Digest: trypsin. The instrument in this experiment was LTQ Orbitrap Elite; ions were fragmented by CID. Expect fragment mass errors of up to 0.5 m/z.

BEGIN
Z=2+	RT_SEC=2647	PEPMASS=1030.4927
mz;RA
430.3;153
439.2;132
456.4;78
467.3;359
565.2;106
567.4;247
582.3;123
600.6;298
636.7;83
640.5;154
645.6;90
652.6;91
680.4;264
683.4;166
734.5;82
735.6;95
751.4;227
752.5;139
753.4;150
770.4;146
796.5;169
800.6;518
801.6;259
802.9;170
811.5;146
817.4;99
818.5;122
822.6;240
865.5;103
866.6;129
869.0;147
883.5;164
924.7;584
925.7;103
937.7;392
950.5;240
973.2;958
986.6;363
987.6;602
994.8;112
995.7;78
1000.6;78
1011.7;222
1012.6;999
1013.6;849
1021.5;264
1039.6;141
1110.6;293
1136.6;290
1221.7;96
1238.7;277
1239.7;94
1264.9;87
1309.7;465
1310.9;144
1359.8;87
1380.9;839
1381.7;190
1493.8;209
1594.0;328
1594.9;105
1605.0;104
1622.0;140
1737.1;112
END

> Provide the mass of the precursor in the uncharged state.
2058.971 Da; that is (m/z − 1.00728) times 2.

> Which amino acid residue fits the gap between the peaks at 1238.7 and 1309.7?
Measured gap 71.0 versus residue mass 71.0: a match to alanine (A).

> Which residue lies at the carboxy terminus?
R, arginine.

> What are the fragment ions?
* 467.3 = y3 +YER
* 582.3 = y4 +D
* 683.4 = y5 +T
* 796.5 = y6 +L
* 924.7 = y7 +K
* 1039.6 = y8 +D
* 1110.6 = y9 +A
* 1238.7 = y10 +Q
* 1309.7 = y11 +A
* 1380.9 = y12 +A
* 1493.8 = y13 +I
* 1622.0 = y14 +Q
* 811.5 = y14(2+)
* 869.0 = y15(2+) +D
* 937.7 = y16(2+) +H
* 973.2 = y17(2+) +A
* 439.2 = b4
* 567.4 = b5 +Q
* 680.4 = b6 +I
* 751.4 = b7 +A
* 822.6 = b8 +A
* 950.5 = b9 +Q
* 1021.5 = b10 +A
* 1136.6 = b11 +D
* 1221.7 = y10-NH3
* 734.5 = b7-NH3
* 1359.8 = b13-H2O
* 752.5 = b7 isotope
* 925.7 = y7 isotope
* 1239.7 = y10 isotope

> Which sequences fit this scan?
DAHDQIAAQADKLTDYER (prob. 0.99)

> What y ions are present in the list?
y3, y4, y5, y6, y7, y8, y9, y10, y11, y12, y13, y14, y15, y16 and y17.

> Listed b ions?
b4, b5, b6, b7, b8, b9, b10 and b11.

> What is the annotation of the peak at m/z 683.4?
m/z 683.4 is labelled y5, which refers to the last 5 residues (TDYER), charge 1+.

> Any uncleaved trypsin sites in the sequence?
The number of missed sites is 1: after K12.